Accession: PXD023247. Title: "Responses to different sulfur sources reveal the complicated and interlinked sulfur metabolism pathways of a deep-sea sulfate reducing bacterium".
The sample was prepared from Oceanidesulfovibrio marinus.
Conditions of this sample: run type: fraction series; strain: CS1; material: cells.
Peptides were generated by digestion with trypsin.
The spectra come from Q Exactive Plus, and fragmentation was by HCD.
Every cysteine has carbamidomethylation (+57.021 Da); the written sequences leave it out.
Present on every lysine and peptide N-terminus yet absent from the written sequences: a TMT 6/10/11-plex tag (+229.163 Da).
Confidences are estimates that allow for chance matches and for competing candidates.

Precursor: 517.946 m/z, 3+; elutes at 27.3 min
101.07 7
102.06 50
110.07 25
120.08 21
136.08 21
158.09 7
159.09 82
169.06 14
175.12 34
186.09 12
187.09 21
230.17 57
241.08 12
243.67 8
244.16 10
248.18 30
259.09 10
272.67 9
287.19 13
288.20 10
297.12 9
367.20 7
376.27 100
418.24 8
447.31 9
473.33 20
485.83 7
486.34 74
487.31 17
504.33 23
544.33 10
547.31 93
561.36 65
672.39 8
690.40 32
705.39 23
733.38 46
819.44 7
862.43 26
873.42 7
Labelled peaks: 101.07 is imm. Q, 102.06 is imm. E, 136.08 is imm. Y, 158.09 is internal GQ-28, 159.09 is imm. W, 186.09 is internal GQ, 230.17 is intact tag, 241.08 is internal EE-18, 244.16 is y2-17(2+), 259.09 is internal EE, 272.67 is y3-17(2+), 287.19 is b1, 376.27 is y1, 487.31 is y2-17, 504.33 is y2, 544.33 is y3-17, 547.31 is b3, 561.36 is y3, 672.39 is y4-18, 690.40 is y4, 705.39 is a4, 733.38 is b4, 819.44 is y5, 862.43 is b5
Top candidate: GPYWEEGQK
Reliability: confident, 99%
Mods: only the fixed ones
Intensity explained: 71%
Backbone bonds with an ion: 7 of 8
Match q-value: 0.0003
Neutral mass: 1550.816 Da